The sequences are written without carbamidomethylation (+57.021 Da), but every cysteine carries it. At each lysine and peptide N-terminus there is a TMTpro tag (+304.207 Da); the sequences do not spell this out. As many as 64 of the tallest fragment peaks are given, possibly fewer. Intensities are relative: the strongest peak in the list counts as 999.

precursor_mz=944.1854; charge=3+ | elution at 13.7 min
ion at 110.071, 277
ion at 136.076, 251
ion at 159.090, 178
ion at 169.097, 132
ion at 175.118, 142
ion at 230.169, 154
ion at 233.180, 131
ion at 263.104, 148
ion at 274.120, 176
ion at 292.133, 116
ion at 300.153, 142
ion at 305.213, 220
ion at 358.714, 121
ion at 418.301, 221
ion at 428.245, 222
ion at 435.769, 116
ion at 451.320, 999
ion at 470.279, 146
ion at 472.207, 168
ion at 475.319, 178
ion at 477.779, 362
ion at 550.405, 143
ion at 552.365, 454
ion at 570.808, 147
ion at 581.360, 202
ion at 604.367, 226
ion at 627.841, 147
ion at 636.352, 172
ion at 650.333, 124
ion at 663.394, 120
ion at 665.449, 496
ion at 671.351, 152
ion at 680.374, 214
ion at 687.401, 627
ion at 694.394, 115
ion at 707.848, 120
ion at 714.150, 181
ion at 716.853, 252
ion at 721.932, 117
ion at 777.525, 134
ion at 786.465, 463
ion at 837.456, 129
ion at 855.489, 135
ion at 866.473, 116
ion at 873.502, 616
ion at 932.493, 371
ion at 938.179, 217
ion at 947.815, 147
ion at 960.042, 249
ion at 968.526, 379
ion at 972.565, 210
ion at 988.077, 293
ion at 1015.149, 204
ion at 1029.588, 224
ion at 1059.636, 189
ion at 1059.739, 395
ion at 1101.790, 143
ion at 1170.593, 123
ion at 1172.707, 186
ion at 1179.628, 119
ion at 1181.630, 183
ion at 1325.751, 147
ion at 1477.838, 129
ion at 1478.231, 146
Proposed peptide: LGPDVSVGENCIISGSYILTK
How sure: 0.99
Other possibilities: none close
Modifications: only the fixed ones | Chemical formula: C113[13C]14H210N26[15N]4O39S | Monoisotopic mass: 2829.5443 Da | Bond coverage: 10 of 20 | Protein: Fucose-1-phosphate guanylyltransferase (FPGT, O14772) | Location: 437-457 | Taxon: Homo sapiens | Order not fixed by the main ion series: P3-D4, E9-I18
Identified fragments: 451.320 y1+ | 552.365 y2+ | 665.449 y3+ | 418.301 b1+ | 475.319 b2+ | 687.401 b4+ | 786.465 b5+ | 873.502 b6+ | 972.565 b7+ | 1029.588 b8+ | 855.489 b6-H2O+ | 938.179 precursor-H2O+++ | 136.076 immonium Y | 305.213 tag ion

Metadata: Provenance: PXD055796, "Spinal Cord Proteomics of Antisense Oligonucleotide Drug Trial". Sample from Homo sapiens. Sample conditions: run type: fraction series; material: spinal cord tissue; extract: high-pH reversed-phase peptide fraction; fraction: 06. The peptides result from digestion with trypsin. Peptides were fragmented with HCD and the spectra were recorded on Orbitrap Astral.